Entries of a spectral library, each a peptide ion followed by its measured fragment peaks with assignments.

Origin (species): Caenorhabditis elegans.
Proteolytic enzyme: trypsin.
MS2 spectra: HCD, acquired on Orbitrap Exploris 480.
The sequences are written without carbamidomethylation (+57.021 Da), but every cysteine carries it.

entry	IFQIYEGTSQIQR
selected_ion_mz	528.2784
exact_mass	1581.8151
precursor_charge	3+
# m/z	RelativeIntensity	annotation
120.080	35.4	immonium F
129.102	16.6
136.075	44.1	immonium Y
147.112	6.1
157.132	4.2
172.071	11.1
175.118	19.5	y(1)
189.123	4.3
197.128	5.2
201.123	12.2
214.153	7.9	internal QI-CO
216.098	4.2	internal SQ
226.154	9.1
229.117	8.5
233.163	22.2	a(2)
242.150	6.8	internal QI
244.164	100.0
249.160	5.2
257.160	4.3
261.158	8.1	b(2)
265.117	4.3	internal YE-CO
276.133	12.3	internal FQ
283.143	4.4
285.156	6.8
293.113	7.1	internal YE
303.175	12.3	y(2)
357.248	5.5
389.216	20.6	b(3)
416.259	18.4	y(3)
498.342	4.7
502.306	4.3
544.316	12.7	y(4)
631.350	26.8	y(5)
643.825	4.2
732.397	6.3	y(6)
771.416	7.0
789.418	13.9	y(7)
900.460	6.4
918.465	6.4	y(8)
1063.507	8.5	y(9)-H2O
Estimated probability: 99%